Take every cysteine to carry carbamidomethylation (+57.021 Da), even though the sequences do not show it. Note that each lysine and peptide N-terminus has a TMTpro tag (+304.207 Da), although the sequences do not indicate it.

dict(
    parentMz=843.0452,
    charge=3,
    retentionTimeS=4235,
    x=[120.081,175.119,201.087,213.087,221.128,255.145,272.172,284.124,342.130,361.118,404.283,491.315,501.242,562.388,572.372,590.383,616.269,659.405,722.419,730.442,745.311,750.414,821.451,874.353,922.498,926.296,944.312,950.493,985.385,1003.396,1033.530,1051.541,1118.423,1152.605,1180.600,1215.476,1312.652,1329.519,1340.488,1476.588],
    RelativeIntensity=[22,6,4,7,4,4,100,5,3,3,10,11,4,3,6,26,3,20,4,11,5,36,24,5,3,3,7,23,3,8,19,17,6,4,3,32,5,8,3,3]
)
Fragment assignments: 120.081 (F immonium) | 175.119 (y1) | 201.087 (int AE) | 213.087 (int PD) | 255.145 (y2-NH3) | 272.172 (y2) | 342.130 (int PDE) | 361.118 (int CAE) | 404.283 (b1) | 491.315 (b2) | 501.242 (y4) | 562.388 (a3) | 572.372 (b3-H2O) | 590.383 (b3) | 616.269 (y5) | 722.419 (a4) | 745.311 (y6) | 750.414 (b4) | 821.451 (b5) | 874.353 (y7) | 922.498 (a6) | 950.493 (b6) | 985.385 (y8-H2O) | 1003.396 (y8) | 1033.530 (b7-H2O) | 1051.541 (b7) | 1118.423 (y9) | 1180.600 (b8-H2O) | 1215.476 (y10) | 1312.652 (b9) | 1329.519 (y11) | 1476.588 (y12)
Possible peptides:
1) VSVCAETFNPDEEEDNDPR (99%)
Modified residues: only the fixed ones
Formula: C98[13C]7H160N26[15N]2O42S
Monoisotopic mass: 2526.1141 Da
Precursor mass error: -0.1 ppm
Backbone bonds with an ion: 17 of 18
Precursor neutral mass: 2526.114 Da

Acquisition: Sampled organism(s): Rattus norvegicus. Recorded for this sample: material: hippocampus; time: young adult (8 weeks old at start); tmt mix: ethanol gavage and water gavage rats; fraction: 7. Proteins were digested with trypsin. The data come from Q Exactive HF.